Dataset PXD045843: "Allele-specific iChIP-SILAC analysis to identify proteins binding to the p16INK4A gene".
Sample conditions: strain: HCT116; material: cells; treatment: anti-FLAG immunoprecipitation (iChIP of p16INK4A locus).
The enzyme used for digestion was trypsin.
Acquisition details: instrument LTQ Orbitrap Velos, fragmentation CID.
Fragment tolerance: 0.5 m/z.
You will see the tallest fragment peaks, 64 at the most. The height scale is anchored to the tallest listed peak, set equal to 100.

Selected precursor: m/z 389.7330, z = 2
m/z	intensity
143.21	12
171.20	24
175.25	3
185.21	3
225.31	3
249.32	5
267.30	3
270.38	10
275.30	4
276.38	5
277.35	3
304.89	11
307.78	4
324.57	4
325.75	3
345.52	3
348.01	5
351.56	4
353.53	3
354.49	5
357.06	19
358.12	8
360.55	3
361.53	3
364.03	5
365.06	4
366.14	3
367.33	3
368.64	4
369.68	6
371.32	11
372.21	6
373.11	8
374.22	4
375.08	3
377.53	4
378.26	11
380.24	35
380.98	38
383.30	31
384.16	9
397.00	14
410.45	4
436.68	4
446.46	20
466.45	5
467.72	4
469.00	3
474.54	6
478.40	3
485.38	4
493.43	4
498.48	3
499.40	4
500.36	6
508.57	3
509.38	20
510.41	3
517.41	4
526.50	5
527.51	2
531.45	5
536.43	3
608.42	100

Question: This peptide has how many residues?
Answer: 7 residues.

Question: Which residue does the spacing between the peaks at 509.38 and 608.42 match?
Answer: That is a gap of 99.04, so it matches valine (V) (residue mass 99.07).

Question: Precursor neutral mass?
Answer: M = (m/z − 1.00728) × 2 = 777.451 Da.

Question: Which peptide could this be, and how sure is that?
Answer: AVVVC(+57.02)PK(+6.02)
Chance of being right: 85%

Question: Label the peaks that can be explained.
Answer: a2 143.21; b2 171.20; b3 270.38; y5^2+ 304.89; p-H2O^2+ 380.98; y4 509.38; y4 13C 510.41; y5 608.42

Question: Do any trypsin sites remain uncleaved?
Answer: It has none.

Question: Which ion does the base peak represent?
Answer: m/z 608.42, ion y5, the last 5 residues (VVCPK), charge 1+.

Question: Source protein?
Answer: Heterogeneous nuclear ribonucleoprotein U (HNRNPU, Q00839), residues 603 to 609.

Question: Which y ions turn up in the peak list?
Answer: y4 and y5.